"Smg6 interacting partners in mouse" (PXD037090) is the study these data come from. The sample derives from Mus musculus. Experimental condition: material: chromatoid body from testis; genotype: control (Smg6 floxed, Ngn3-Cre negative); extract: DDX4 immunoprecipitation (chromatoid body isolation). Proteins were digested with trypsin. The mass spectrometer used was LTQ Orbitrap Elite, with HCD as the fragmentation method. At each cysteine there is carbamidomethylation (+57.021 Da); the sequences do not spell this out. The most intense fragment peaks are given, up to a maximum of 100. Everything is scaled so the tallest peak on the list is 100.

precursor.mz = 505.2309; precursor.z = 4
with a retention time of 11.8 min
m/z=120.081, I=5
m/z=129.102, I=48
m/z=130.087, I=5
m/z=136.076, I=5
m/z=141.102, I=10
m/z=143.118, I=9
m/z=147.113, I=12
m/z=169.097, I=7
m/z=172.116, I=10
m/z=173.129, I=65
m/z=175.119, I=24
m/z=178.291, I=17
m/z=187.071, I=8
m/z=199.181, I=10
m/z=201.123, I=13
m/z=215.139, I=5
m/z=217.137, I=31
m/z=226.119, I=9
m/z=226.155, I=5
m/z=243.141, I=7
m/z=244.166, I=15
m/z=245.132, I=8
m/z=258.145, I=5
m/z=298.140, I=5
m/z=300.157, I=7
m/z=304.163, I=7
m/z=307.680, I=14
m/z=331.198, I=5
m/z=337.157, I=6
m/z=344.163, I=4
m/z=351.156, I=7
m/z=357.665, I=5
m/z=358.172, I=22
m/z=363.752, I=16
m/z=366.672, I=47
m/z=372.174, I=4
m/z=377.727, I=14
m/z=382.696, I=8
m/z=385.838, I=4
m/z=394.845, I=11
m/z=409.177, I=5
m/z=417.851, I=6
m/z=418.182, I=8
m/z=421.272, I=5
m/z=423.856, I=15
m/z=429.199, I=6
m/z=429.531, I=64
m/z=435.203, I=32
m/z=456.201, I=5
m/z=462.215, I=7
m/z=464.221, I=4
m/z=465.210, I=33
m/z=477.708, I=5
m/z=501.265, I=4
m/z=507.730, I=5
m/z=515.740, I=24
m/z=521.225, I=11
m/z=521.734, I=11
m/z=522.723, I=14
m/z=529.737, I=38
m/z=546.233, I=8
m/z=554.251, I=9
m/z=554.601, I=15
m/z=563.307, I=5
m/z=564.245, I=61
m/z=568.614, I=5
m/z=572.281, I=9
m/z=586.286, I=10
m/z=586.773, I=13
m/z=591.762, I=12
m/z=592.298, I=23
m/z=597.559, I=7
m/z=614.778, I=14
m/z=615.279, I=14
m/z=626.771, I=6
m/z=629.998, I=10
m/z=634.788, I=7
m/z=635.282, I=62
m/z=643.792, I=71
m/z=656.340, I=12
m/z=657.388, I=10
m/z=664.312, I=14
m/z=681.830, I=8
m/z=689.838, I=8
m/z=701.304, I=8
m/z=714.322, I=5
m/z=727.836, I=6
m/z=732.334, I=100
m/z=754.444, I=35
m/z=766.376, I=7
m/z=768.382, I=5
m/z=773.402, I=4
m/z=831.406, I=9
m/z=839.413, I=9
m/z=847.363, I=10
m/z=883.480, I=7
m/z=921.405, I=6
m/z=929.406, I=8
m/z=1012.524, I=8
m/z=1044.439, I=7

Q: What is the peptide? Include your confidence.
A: {"NKDERYDHLDPAEMER": "confident"}

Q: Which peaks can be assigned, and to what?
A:
175.119: y1
304.163: y2
435.203: y3
564.245: y4
635.282: y5
732.334: y6
366.672: y6++
847.363: y7
554.251: y13+++
358.172: b3
921.405: b7
529.737: b8++
643.792: b10++
429.531: b10+++
727.836: b12++
546.233: y4-H2O
714.322: y6-H2O
357.665: y6-H2O++
226.119: b2-NH3
521.225: b8-NH3++
634.788: b10-H2O++
141.102: internal-PA-CO
169.097: internal-PA
298.140: internal-PAE
136.076: immonium Y

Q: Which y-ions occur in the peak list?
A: y1, y2, y3, y4, y5, y6, y7 and y13.

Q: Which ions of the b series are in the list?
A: b3, b7, b8, b10 and b12.